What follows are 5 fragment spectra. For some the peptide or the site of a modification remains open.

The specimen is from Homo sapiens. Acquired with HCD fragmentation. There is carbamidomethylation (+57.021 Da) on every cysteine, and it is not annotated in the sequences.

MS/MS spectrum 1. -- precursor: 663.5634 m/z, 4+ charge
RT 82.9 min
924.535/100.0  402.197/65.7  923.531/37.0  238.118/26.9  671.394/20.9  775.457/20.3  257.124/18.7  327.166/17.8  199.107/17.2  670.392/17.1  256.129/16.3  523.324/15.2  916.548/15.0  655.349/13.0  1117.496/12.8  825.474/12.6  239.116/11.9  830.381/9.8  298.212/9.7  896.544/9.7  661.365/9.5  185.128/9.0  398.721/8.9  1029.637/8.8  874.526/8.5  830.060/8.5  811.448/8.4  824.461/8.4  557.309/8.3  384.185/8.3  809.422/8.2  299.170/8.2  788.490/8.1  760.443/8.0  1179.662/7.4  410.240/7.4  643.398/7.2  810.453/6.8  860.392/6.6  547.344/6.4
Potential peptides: {"YPIEHGIITNWDDM[Oxidation]EKIWHHT": "60%"}
Annotated peaks: y2 = 257.124, y20^3 = 830.060, y2-H2O = 239.116

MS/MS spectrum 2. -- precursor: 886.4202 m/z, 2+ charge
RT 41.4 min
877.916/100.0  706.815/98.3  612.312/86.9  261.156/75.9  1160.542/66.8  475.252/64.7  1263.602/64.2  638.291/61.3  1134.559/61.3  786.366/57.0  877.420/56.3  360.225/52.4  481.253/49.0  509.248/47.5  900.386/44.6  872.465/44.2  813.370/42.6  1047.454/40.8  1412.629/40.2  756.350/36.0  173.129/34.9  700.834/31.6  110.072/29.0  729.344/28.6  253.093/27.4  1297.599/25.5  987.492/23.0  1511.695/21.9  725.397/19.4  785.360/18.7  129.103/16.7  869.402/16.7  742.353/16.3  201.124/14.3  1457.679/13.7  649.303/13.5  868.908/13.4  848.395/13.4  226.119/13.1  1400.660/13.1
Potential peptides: {"SLNGHEFDFIHDVNK": "99%"}
Residues the ladder does not order: S1-L2
Annotated peaks: y2 = 261.156, y3 = 360.225, y4 = 475.252, y5 = 612.312, y6 = 725.397, y7 = 872.465, y8 = 987.492, y9 = 1134.559, y10 = 1263.602, y11 = 1400.660, y11^2 = 700.834, y12 = 1457.679, y12^2 = 729.344, y13^2 = 786.366, b2 = 201.124, b5 = 509.248, b6 = 638.291, b7 = 785.360, b8 = 900.386, b9 = 1047.454, b10 = 1160.542, b11 = 1297.599, b11^2 = 649.303, b12 = 1412.629, b12^2 = 706.815, b13 = 1511.695, b13^2 = 756.350, b14^2 = 813.370, y1-H2O = 129.103, a2 = 173.129, a5 = 481.253, precursor-H2O^2 = 877.420, precursor-NH3^2 = 877.916, int. HD = 253.093, H immonium = 110.072

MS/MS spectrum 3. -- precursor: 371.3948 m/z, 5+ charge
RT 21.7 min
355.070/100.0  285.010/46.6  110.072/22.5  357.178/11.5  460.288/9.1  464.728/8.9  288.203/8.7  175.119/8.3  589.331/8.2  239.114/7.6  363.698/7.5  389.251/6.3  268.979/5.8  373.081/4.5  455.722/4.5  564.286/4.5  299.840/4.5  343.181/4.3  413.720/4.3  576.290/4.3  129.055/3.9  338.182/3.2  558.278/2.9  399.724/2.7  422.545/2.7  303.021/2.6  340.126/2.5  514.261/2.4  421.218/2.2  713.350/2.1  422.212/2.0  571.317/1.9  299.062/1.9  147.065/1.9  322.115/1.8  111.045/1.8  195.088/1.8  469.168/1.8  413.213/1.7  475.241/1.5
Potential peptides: {"THVTHHLVSDHEATLR": "99%"}
Residues the ladder does not order: T1-H2, T4-H5, S9-D10
Annotated peaks: y1 = 175.119, y2 = 288.203, y3 = 389.251, y4 = 460.288, y5 = 589.331, y6^2 = 363.698, y8^2 = 464.728, y9^2 = 514.261, y9^3 = 343.181, b2 = 239.114, b3 = 338.182, b5 = 576.290, b6 = 713.350, b6^2 = 357.178, b7^2 = 413.720, b10^2 = 564.286, b11^3 = 422.212, y5-H2O = 571.317, y8-H2O^2 = 455.722, b5-H2O = 558.278, int. SDH-H2O = 322.115, int. SDH = 340.126, int. SDHE = 469.168, int. HVTH = 475.241, H immonium = 110.072, b11^3+i = 422.545

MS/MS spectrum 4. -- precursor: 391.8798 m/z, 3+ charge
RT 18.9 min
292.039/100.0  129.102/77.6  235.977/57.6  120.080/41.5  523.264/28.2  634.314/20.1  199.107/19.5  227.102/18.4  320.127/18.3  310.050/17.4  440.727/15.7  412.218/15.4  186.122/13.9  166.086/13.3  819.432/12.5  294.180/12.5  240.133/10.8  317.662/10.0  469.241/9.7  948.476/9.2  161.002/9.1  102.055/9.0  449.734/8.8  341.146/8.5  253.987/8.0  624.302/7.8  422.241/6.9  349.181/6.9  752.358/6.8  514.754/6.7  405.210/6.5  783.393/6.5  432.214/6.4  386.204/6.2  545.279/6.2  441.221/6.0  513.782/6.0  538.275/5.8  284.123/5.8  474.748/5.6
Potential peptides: {"KPEGKPDQKF": "99%"}
Residues the ladder does not order: P6-D7
Annotated peaks: y1 = 166.086, y2 = 294.180, y3 = 422.241, y5 = 634.314, y5^2 = 317.662, y7 = 819.432, y8 = 948.476, y9^2 = 523.264, y9^3 = 349.181, b4 = 412.218, b8^2 = 440.727, y3-NH3 = 405.210, y9-NH3^2 = 514.754, b8-NH3^2 = 432.214, precursor-NH3^3 = 386.204, int. PEG = 284.123, int. PDQ = 341.146, int. KPDQ = 469.241, E immonium = 102.055, F immonium = 120.080

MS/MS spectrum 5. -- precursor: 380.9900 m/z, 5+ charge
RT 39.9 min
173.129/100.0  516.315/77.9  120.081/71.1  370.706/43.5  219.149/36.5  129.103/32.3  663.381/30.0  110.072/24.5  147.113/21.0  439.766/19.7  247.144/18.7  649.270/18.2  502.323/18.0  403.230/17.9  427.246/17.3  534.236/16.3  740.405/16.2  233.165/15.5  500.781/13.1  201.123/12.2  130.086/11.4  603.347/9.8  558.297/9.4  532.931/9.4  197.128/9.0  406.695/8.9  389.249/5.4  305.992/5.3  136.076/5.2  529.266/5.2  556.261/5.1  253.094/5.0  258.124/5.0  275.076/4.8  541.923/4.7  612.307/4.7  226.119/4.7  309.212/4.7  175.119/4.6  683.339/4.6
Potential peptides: {"SLN[Deamidated]GHEFDFIHDVNKK": "95%", "SLNGHEFDFIHDVNKK with an M+1 precursor": "5%"}
The extra dalton could be deamidation or an isotope peak.
Residues the ladder does not order: S1-L2, G4-F7, D12-V13, N14-K15
Annotated peaks (best match): y1 = 147.113, y3 = 389.249, y5 = 603.347, y6 = 740.405, y6^2 = 370.706, y7^2 = 427.246, y8^2 = 500.781, y9^2 = 558.297, y13^3 = 529.266, b2 = 201.123, y1-H2O = 129.103, y1-NH3 = 130.086, a2 = 173.129, int. HD = 253.094, H immonium = 110.072, F immonium = 120.081